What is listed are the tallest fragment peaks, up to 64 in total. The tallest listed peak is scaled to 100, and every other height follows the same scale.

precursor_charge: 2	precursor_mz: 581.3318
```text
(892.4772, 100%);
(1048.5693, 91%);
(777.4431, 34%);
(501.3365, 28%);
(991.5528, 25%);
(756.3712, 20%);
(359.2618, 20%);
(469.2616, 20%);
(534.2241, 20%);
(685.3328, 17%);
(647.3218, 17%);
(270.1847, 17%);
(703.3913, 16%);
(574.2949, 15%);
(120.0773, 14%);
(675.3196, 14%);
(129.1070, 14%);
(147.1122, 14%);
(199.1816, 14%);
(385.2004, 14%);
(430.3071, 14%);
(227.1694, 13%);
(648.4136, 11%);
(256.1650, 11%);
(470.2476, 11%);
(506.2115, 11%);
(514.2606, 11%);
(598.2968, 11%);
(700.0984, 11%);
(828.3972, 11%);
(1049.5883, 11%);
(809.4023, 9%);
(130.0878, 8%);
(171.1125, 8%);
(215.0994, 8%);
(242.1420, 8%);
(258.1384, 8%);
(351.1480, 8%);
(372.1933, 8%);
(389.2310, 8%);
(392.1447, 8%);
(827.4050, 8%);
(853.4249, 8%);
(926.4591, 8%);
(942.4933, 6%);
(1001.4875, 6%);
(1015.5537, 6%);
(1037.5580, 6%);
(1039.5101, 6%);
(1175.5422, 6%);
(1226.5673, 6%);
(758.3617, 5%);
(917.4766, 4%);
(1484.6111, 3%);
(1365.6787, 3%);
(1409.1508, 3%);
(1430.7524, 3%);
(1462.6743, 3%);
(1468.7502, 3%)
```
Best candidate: IGVDEFAALVK
Est. probability: 0.99
Other candidates: none
PTMs: none
Calculated mass: 1160.6441 Da
Precursor mass error: +4.2 ppm
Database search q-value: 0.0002
Protein match: Parvalbumin (LOC127356072, A0A8C4DEW2)
Neutral mass: 1160.649 Da
Residues the ladder does not order: L9-V10
Annotation:
* 147.1122 = y1
* 359.2618 = y3
* 430.3071 = y4
* 501.3365 = y5
* 648.4136 = y6
* 777.4431 = y7
* 389.2310 = y7^2+
* 892.4772 = y8
* 991.5528 = y9
* 1048.5693 = y10
* 171.1125 = b2
* 270.1847 = b3
* 514.2606 = b5
* 1015.5537 = b10
* 130.0878 = y1-NH3
* 256.1650 = internal AAL
* 392.1447 = internal DEF

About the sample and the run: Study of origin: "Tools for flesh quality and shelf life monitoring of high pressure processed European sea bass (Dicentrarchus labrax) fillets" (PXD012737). The sample derives from Dicentrarchus labrax. Recorded for this sample: run type: pooled QC. Cleavage enzyme: trypsin. For these measurements the instrument was TripleTOF 5600.